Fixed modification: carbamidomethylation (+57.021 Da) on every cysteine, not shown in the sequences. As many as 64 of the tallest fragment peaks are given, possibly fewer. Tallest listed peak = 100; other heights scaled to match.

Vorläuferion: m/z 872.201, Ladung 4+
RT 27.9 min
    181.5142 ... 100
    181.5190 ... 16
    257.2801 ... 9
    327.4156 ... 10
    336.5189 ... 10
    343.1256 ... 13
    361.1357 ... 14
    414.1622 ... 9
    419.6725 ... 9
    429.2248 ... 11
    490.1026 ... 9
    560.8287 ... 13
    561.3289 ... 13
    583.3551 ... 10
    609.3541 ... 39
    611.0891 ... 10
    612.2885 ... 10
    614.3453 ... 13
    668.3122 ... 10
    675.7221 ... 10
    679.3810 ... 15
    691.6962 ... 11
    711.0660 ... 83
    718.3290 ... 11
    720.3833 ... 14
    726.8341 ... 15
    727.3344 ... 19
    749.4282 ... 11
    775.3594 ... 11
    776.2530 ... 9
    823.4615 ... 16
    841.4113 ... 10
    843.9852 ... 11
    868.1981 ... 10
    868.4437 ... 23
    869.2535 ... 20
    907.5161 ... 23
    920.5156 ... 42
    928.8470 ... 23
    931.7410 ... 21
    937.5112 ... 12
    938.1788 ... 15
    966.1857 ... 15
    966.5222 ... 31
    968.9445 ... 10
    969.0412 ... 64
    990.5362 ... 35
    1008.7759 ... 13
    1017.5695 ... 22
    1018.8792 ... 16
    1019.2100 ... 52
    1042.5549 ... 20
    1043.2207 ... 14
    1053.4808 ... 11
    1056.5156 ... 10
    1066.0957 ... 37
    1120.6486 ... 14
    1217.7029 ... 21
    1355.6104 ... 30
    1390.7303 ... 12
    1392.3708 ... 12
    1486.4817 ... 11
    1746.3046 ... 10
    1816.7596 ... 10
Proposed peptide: SDSAASASGEELHLPPPPPPPPHPPPVSINPALGR
ID confidence: 90%
Other contenders: none
Modifications: none
Chemical formula: C156H241N43O48
Backbone bonds with an ion: 10 of 34
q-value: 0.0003
Species: Chlamydomonas reinhardtii
Observed mass: 3484.775 Da
Order not shown by the fragments: S1-A4, S6-A7, S8-L14, P20-H23, P25-R35
Annotated peaks: 1120.65 is y11, 560.83 is y11 2+, 1217.70 is y12 +P, 609.35 is y12 2+, 823.46 is y16 2+, 920.52 is y18 2+ +PP, 969.04 is y19 2+ +P, 1017.57 is y20 2+ +P, 1066.10 is y21 2+ +P, 711.07 is y21 3+, 966.19 is y28 3+, 1018.88 is y30 3+ +SA, 1042.55 is y31 3+ +A, 361.14 is b4, 1355.61 is b14, 726.83 is b15 2+ +P, 775.36 is b16 2+ +P, 343.13 is b4-H2O, 414.16 is b5-H2O, 429.22 is int PPPH, 561.33 is y11 2+ iso1, 727.33 is b15 2+ iso1, 966.52 is y28 3+ iso1, 1019.21 is y30 3+ iso1

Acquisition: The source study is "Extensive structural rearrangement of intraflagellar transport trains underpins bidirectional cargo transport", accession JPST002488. The origin of the sample is Chlamydomonas reinhardtii. Recorded for this sample: strain: CC-4422 (dhc1b-3, mt+); genotype: dhc1b-3 temperature-sensitive dynein-2 heavy chain mutant; material: cilia; treatment: 34 °C for 10 hours, in situ DSSO cross-linking; medium: Tris-acetate-phosphate (TAP); extract: DSSO cross-linked peptides, size exclusion chromatography fraction; fraction: SEC B2. Peptides were generated by digestion with trypsin. Instrument used: Orbitrap Eclipse.